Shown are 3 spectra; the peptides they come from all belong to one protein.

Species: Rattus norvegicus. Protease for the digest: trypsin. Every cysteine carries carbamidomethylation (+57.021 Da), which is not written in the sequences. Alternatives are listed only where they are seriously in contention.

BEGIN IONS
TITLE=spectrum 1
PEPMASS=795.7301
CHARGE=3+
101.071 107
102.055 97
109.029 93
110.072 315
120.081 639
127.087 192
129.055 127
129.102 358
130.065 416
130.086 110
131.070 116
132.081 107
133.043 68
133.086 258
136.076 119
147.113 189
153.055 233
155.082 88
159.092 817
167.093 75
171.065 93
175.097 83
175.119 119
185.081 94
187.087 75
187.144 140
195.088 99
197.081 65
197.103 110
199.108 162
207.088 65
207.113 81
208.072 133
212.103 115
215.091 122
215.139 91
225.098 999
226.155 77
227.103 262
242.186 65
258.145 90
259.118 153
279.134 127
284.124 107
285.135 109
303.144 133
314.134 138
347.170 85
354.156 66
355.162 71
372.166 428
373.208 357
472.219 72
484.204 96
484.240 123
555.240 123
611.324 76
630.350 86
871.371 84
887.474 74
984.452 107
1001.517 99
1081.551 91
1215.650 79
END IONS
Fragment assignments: 147.113 [y1]; 373.208 [y3]; 630.350 [y5]; 1001.517 [y8]; 1215.650 [y10]; 225.098 [b2]; 372.166 [b3]; 871.371 [b7]; 984.452 [b8]; 129.102 [y1-18]; 130.086 [y1-17]; 258.145 [y2-18]; 484.240 [y4-18]; 207.088 [b2-18]; 354.156 [b3-18]; 197.103 [a2]; 187.144 [TI-28 internal]; 199.108 [PE-28 internal]; 215.139 [TI internal]; 227.103 [PE internal]; 242.186 [LK internal]; 285.135 [HF internal]; 314.134 [PES internal]; 102.055 [imm(E)]; 110.072 [imm(H)]; 120.081 [imm(F)]; 159.092 [imm(W)]
Peptide call: SHFPESWLWTIEELKEPEK
Estimated confidence: very strong, 99%
Alternative assignments: n/a

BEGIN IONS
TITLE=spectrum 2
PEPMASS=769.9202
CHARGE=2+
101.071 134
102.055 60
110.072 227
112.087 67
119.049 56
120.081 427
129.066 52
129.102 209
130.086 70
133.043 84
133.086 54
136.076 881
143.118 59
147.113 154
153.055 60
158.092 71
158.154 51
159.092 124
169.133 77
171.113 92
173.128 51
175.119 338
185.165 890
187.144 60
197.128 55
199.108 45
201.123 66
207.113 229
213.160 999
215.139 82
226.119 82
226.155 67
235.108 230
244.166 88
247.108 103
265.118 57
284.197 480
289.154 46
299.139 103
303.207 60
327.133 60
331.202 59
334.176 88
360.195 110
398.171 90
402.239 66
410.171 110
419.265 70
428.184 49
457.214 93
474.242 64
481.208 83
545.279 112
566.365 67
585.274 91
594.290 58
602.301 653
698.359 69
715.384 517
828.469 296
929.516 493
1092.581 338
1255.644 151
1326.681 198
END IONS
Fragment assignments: 175.119 [y1]; 360.195 [y3]; 474.242 [y4]; 545.279 [y5]; 602.301 [y6]; 715.384 [y7]; 828.469 [y8]; 929.516 [y9]; 1092.581 [y10]; 1255.644 [y11]; 1326.681 [y12]; 213.160 [b2]; 284.197 [b3]; 158.092 [y1-17]; 457.214 [y4-17]; 585.274 [y6-17]; 698.359 [y7-17]; 185.165 [a2]; 129.066 [GA internal]; 143.118 [VA-28 internal]; 171.113 [VA internal]; 187.144 [TL-28 internal]; 197.128 [TL-18 internal]; 207.113 [AY-28 internal]; 215.139 [TL internal]; 235.108 [AY internal]; 247.108 [YT-18 internal]; 265.118 [YT internal]; 299.139 [YY-28 internal]; 327.133 [YY internal]; 334.176 [VAY internal]; 398.171 [AYY internal]; 410.171 [YYT-18 internal]; 428.184 [YYT internal]; 101.071 [imm(Q)]; 112.087 [imm(R-17)]; 136.076 [imm(Y)]
Peptide call: LVAYYTLIGANGQR
Estimated confidence: very strong, 99%
Alternative assignments: n/a

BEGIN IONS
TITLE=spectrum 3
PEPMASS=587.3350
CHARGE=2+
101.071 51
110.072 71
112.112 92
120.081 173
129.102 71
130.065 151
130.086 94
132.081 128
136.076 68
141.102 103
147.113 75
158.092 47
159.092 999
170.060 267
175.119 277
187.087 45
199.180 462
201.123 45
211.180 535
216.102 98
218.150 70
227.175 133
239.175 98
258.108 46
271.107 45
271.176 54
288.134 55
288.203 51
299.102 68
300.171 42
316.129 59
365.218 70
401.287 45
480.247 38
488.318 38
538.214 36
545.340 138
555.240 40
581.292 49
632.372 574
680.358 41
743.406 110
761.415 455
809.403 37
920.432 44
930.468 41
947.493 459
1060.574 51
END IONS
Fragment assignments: 175.119 [y1]; 288.203 [y2]; 401.287 [y3]; 488.318 [y4]; 545.340 [y5]; 632.372 [y6]; 761.415 [y7]; 947.493 [y8]; 1060.574 [y9]; 227.175 [b2]; 158.092 [y1-17]; 271.176 [y2-17]; 743.406 [y7-18]; 930.468 [y8-17]; 199.180 [a2]; 201.123 [SL internal]; 288.134 [WE-28 internal]; 300.171 [LW internal]; 316.129 [WE internal]; 159.092 [imm(W)]
Peptide call: LLWESGSLLR
Estimated confidence: very strong, 99%
Alternative assignments: n/a

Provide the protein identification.
Complement C3 (C3, P01026).